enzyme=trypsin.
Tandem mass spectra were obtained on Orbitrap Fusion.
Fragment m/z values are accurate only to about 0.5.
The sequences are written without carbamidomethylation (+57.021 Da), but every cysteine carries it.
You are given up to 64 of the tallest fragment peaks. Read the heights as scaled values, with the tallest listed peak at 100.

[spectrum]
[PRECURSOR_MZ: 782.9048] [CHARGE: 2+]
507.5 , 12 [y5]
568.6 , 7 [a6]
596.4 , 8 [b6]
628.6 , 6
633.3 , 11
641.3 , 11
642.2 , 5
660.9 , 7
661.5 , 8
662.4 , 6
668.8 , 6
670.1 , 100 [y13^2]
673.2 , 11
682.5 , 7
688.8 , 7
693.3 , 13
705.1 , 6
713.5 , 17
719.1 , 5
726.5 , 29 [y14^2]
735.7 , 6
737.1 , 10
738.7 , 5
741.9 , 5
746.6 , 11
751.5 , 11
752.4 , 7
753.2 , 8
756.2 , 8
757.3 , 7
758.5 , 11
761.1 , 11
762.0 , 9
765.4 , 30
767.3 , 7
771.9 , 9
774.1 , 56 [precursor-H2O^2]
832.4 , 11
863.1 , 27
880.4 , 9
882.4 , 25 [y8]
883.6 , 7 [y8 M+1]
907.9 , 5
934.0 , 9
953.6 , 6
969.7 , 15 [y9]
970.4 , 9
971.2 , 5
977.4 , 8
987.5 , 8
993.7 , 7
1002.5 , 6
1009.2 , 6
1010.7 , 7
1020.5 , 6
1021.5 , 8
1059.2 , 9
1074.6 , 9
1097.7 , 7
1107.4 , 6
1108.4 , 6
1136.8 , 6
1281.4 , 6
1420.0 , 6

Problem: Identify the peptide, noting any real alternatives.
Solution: ILGPSQSPYDGGVFK
Match confidence: very strong
Other possibilities: none

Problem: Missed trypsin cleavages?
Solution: No missed cleavages.

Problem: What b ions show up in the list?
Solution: b6.

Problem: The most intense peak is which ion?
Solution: The identity of the m/z 670.1 peak is y13^2: the last 13 residues (GPSQSPYDGGVFK), charge 2+.

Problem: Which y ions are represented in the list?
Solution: y5, y8, y9, y13 and y14.